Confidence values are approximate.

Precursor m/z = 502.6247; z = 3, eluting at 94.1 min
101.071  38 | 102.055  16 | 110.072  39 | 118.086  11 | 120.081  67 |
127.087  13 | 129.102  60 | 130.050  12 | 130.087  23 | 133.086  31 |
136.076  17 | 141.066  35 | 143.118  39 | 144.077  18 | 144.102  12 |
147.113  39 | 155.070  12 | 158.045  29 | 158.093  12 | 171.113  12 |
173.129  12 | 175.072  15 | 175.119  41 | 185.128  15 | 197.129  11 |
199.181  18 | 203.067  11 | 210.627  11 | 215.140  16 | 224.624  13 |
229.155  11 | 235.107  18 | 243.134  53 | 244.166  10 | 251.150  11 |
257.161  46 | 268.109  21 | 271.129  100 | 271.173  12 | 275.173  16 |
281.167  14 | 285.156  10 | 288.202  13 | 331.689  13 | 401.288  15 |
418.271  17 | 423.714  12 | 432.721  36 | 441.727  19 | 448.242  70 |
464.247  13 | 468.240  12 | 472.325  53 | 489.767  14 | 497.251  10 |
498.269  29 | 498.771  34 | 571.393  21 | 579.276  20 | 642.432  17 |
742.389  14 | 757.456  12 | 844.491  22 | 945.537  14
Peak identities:
- 110.072: Imm-H
- 158.093: y1-NH3
- 175.119: y1
- 224.624: b3++
- 271.173: y2-NH3
- 281.167: b4++
- 288.202: y2
- 331.689: b5++
- 401.288: y3
- 423.714: b7-H2O++
- 432.721: b7++
- 448.242: b3
- 468.240: b8++
- 472.325: y4
- 571.393: y5
- 642.432: y6
- 757.456: y7
- 844.491: y8
- 945.537: y9
Peptide candidates: {"[Carbamidomethyl]-RPHLTSDAVALLR": 0.50, "RPH[Carbamidomethyl]LTSDAVALLR": 0.20}
Measured neutral mass: 1504.852 Da

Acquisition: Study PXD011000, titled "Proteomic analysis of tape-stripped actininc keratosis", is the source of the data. Sample: Homo sapiens. Sample details: material: skin stratum corneum (tape strip); clinical group: actinic keratosis lesion. The peptides result from digestion with trypsin. Spectra were acquired by HCD fragmentation; the instrument was Q Exactive.